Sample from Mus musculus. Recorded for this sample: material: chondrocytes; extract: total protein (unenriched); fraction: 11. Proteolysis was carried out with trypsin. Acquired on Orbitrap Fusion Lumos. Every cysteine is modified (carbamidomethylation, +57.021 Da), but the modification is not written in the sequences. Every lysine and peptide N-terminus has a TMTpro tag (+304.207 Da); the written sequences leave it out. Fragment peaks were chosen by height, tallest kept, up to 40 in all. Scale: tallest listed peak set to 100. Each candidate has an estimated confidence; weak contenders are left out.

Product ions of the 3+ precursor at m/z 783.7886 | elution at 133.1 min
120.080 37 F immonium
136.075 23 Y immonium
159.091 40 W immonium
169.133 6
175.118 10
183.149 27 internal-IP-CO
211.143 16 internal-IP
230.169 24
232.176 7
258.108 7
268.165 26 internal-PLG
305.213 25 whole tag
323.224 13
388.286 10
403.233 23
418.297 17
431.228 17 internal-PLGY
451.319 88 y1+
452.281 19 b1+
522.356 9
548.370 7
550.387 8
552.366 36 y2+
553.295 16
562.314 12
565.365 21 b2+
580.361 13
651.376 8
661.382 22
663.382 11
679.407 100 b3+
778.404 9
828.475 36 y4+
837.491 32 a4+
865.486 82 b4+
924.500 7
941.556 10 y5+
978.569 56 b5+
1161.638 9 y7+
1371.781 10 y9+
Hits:
#1 FLNWIPLGYIFETK | secure, 99%
PTMs: only the fixed ones
Formula: C104[13C]14H175N19[15N]4O26
Precursor error: +0.4 ppm
Bonds covered: 10 of 13
Protein match: Exportin-1 (Xpo1, Q6P5F9)
Residues: 232-245
Taxon: Mus musculus